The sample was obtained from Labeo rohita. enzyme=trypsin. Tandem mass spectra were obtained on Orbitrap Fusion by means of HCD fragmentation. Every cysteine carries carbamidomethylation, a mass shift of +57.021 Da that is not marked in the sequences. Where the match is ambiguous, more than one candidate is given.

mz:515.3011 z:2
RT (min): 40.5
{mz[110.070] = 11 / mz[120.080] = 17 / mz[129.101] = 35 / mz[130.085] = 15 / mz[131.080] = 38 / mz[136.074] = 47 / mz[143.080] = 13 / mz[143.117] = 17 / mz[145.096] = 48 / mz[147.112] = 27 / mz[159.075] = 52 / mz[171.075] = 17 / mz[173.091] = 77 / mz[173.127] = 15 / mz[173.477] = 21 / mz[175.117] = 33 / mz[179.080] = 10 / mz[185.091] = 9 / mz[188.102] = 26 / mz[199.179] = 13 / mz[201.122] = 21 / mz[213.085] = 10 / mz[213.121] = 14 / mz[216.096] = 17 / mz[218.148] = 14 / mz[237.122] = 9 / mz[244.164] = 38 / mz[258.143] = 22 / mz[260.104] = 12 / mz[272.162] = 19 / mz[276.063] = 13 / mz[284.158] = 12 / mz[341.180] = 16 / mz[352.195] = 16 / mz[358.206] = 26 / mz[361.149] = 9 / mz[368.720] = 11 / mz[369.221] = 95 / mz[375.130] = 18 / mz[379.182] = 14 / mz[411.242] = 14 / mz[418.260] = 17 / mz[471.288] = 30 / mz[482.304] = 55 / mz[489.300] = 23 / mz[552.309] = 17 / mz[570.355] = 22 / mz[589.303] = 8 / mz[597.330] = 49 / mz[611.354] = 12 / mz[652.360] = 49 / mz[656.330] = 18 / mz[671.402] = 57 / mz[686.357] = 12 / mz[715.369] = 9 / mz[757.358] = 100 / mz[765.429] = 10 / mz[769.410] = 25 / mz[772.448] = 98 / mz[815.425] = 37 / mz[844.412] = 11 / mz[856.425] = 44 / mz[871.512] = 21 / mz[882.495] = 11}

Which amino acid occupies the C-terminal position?
Residue: lysine (K).

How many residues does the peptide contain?
Number of residues: 10.

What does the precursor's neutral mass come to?
1028.588 Da; that is (m/z − 1.00728) times 2.

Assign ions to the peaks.
147.112 y1 +K, 244.164 y2 +P, 358.206 y3 +N, 471.288 y4 +I, 570.355 y5 +V, 671.402 y6 +T, 772.448 y7 +T, 871.512 y8 +V, 159.075 b2 +SA, 258.143 b3 +V, 129.101 y1-H2O, 130.085 y1-NH3, 341.180 b4-H2O, 131.080 a2

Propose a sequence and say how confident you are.
SAVTTVINPK
Match probability: 99%
Further peaks fit a co-eluting peptide: TAVCDIPPR, charge 2, m/z 514.76; its peaks: 173.091 b2, 175.117 y1, 369.221 y3, 482.304 y4, 597.330 y5, 757.358 y6, 856.425 y7